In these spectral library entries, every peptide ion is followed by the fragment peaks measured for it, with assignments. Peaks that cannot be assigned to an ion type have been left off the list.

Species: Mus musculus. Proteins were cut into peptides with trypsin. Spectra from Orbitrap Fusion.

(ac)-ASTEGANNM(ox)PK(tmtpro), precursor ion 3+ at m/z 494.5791
114.055	86	b1
161.092	42	int ST-CO
171.077	69	int ST-H2O
183.077	60	b2-H2O
189.087	42	int ST
201.088	60	b2
203.103	41	int TE-CO
231.098	62	int TE
274.691	140	y2 2+
284.125	157	b3-H2O
305.215	68	tag ion
451.321	288	y1
548.375	999	y2
631.413	46	y3-CH4SO
923.489	40	y5
Certainty: 99%